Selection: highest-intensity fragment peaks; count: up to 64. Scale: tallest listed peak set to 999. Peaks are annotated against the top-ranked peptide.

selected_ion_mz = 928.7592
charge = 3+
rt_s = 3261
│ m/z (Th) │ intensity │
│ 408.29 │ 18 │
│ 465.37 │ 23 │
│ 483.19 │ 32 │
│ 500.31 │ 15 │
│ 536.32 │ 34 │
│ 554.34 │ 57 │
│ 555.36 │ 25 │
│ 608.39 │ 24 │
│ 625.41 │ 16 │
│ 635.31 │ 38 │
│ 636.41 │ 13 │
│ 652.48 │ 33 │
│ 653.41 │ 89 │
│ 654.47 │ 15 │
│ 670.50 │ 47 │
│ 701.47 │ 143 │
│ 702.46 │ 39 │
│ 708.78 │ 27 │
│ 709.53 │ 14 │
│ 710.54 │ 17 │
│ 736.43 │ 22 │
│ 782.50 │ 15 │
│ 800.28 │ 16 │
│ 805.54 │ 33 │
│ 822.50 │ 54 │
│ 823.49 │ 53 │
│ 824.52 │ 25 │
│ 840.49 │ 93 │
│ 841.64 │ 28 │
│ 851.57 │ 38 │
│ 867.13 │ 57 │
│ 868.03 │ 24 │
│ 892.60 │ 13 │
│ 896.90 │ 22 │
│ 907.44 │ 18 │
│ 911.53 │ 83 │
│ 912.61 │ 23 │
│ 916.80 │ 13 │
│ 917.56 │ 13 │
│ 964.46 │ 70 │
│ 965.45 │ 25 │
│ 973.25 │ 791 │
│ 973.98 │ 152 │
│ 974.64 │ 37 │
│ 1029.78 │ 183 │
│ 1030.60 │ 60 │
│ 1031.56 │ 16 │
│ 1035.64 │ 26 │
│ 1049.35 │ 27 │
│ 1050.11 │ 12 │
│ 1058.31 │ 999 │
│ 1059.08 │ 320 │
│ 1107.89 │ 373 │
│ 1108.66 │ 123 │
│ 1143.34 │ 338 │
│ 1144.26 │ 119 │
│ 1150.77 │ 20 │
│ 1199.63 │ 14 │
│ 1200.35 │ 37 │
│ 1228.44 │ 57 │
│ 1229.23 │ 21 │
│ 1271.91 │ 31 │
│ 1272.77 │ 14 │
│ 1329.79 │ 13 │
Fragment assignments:
ion	m/z
y7	736.43
y17++	867.13
y19++	973.25
y21++	1058.31
y22++	1107.89
y23++	1143.34
y26++	1271.91
b8	670.50
b10	840.49
b7-NH3	554.34
b8-H2O	652.48
b8-NH3	653.41
b10-H2O	822.50
b12-NH3	1035.64
y20++ or y10	1029.78
b7-NH3 isotope	555.36
b8-NH3 isotope	654.47
b10 isotope	841.64
Top candidate: GNASGLAVGLPDGQMGNSEVGHMNMGAGR [good, 90%]
Mods: none
Formula: C111H182N38O40S3
Precursor error: +0.7 ppm
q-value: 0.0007
Protein match: 2,3-bisphosphoglycerate-independent phosphoglycerate mutase (gpmI, A0A1M5QFC0)
Position in protein: 46-74

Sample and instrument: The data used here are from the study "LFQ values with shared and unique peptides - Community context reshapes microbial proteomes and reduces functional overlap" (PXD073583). Sample conditions: medium: YCFA medium. The peptides come from proteins digested with trypsin. The method of fragmentation was CID. Fragment m/z values are accurate only to about 0.5.